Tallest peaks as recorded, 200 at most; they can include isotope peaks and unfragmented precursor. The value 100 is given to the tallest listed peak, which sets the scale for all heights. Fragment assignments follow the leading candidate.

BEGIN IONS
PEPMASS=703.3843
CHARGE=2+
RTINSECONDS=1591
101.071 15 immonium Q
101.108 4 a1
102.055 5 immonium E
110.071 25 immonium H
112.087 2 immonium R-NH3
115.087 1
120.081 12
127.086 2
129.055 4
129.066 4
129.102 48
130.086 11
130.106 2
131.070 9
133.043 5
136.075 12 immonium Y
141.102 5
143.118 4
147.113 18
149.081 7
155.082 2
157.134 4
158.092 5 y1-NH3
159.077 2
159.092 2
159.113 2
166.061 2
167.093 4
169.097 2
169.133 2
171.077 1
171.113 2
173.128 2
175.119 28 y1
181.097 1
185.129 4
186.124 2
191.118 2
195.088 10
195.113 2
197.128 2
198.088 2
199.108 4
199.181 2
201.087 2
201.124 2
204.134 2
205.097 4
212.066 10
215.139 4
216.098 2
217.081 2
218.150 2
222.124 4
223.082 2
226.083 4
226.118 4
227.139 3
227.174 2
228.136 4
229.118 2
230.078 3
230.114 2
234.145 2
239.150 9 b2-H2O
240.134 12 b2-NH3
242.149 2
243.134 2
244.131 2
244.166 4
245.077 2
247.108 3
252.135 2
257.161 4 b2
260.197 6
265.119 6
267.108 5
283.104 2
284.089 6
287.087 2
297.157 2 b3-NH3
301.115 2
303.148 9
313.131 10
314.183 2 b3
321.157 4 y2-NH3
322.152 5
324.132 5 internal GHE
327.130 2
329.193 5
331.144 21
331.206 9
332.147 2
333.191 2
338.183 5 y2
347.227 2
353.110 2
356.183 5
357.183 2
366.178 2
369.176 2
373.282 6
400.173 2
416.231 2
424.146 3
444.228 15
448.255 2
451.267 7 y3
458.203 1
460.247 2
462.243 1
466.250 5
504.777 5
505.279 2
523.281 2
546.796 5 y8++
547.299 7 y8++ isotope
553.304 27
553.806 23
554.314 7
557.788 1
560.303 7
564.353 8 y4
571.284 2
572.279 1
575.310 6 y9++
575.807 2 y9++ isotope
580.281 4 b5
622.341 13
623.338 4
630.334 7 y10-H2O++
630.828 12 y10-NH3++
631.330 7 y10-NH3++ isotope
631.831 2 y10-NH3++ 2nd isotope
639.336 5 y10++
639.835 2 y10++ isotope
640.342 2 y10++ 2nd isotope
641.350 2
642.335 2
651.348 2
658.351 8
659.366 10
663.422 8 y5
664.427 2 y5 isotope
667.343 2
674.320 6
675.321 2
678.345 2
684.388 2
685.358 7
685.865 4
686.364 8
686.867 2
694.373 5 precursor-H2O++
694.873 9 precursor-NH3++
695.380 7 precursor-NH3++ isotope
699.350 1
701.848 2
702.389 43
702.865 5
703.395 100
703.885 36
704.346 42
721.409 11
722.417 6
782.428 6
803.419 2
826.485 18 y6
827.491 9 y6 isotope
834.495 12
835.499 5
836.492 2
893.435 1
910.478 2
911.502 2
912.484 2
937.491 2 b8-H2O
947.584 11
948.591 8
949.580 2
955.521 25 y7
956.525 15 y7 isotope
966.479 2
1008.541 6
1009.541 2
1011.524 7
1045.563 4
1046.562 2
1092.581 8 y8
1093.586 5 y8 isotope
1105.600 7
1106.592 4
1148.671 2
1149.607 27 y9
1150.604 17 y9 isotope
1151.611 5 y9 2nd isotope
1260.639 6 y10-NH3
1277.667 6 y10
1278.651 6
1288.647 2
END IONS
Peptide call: KQGHEYVILYR
Confidence in the match: 0.99
Mods: none
Molecular formula: C65H100N18O17
Theoretical neutral mass: 1404.7514 Da
Intensity explained: 30%
Source protein: Autophagy-related protein 13 (ATG13, O75143)
Protein positions: 143-153
Taxon: Homo sapiens
Neutral mass: 1404.754 Da

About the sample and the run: Source organism: Homo sapiens. Experimental condition: run type: fraction series; strain: MHCC97H; material: cells; health: hepatocellular carcinoma; method: Q Exactive, data-dependent LC-MS/MS. Fragmentation = HCD.